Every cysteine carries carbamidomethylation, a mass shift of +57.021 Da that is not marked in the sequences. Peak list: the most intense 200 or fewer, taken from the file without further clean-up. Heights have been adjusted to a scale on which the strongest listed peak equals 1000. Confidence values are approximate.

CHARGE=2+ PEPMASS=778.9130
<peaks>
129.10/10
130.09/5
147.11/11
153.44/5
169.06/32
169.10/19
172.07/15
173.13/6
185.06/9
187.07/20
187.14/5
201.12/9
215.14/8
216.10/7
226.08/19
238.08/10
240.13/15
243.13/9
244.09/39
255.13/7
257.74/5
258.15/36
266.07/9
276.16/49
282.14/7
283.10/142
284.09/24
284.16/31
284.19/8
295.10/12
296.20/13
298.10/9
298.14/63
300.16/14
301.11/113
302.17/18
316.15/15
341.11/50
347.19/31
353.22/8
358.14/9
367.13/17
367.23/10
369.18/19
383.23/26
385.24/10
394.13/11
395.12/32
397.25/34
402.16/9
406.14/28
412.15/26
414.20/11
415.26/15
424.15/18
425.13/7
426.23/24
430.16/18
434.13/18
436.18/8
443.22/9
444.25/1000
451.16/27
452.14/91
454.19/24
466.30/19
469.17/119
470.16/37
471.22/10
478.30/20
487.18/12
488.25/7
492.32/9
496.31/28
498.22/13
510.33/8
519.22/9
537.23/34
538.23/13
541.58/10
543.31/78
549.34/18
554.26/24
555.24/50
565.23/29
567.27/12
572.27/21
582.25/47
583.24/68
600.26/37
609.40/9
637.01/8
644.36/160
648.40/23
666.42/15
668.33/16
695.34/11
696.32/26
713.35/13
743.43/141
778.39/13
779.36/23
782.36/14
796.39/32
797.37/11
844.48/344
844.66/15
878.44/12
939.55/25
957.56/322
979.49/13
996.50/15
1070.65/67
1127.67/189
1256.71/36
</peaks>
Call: EGNEGLLTVTVPAEK - confident, 99%
Formula: C67H113N17O25
Monoisotopic mass: 1555.8094 Da
Explained intensity: 79%
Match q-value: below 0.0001
From protein: Trigger factor (tig, P66934)
Protein's organism: Staphylococcus aureus
Residues whose order the peaks leave open: E1-G2
Peak labels:
* 129.10 = y(1)-H2O
* 130.09 = y(1)-NH3
* 147.11 = y(1)
* 169.06 = b(2)-H2O
* 169.10 = int PA
* 172.07 = int GN
* 173.13 = int TV-CO
* 187.07 = b(2)
* 187.14 = int LT-CO
* 201.12 = int TV
* 215.14 = int LT
* 216.10 = int NE-CO
* 226.08 = int NE-H2O
* 244.09 = int NE
* 258.15 = y(2)-H2O
* 276.16 = y(2)
* 282.14 = int EGL-H2O
* 283.10 = b(3)-H2O
* 284.09 = b(3)-NH3
* 284.16 = int TVT-H2O
* 284.19 = int GLL
* 298.14 = int PAE
* 300.16 = int EGL
* 301.11 = b(3)
* 302.17 = int TVT
* 347.19 = y(3)
* 358.14 = int GNEG
* 385.24 = int GLLT
* 397.25 = int VTVP
* 402.16 = a(4)
* 412.15 = b(4)-H2O
* 414.20 = int NEGL
* 415.26 = int LTVT
* 426.23 = y(4)-H2O
* 430.16 = b(4)
* 444.25 = y(4)
* 469.17 = b(5)-H2O
* 470.16 = b(5)-NH3
* 487.18 = b(5)
* 543.31 = y(5)
* 572.27 = a(6)
* 582.25 = b(6)-H2O
* 583.24 = b(6)-NH3
* 600.26 = b(6)
* 644.36 = y(6)
* 695.34 = b(7)-H2O
* 696.32 = b(7)-NH3
* 713.35 = b(7)
* 743.43 = y(7)
* 796.39 = b(8)-H2O
* 797.37 = b(8)-NH3
* 844.48 = y(8)
* 939.55 = y(9)-H2O
* 957.56 = y(9)
* 996.50 = b(10)-H2O
* 1070.65 = y(10)
* 1127.67 = y(11)
* 1256.71 = y(12)

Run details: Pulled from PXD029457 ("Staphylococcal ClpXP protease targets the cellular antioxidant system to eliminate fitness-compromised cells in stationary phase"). Organism: Staphylococcus aureus. Digestion: trypsin. The peptides were measured on Orbitrap Fusion Lumos.